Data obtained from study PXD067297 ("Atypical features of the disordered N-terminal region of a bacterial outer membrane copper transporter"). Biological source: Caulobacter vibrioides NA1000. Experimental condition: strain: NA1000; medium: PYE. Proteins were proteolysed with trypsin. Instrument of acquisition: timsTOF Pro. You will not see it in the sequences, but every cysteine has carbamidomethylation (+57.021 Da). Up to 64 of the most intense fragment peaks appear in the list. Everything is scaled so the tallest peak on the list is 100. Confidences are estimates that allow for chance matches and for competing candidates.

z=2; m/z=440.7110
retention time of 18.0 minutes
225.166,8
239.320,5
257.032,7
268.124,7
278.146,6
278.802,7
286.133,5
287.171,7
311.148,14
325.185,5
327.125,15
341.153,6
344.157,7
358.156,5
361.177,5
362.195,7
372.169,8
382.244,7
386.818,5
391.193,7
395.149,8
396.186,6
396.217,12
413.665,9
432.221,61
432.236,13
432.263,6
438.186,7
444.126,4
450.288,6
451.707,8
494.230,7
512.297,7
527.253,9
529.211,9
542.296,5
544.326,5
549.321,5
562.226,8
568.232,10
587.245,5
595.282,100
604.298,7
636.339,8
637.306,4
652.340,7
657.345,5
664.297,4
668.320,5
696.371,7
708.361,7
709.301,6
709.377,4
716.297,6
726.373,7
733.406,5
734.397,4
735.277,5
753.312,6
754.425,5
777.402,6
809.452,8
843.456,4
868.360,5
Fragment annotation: 361.177 [y3] | 432.221 [y4] | 595.282 [y5] | 708.361 [y6] | 344.157 [y3-NH3]
Ranking:
#1 GDLYAADR | strong, 95%
Modified residues: none | Mass error: -1.4 ppm | Bonds covered: 4 of 7 | Precursor neutral mass: 879.407 Da | Order not fixed by the main ion series: G1-D2, A6-R8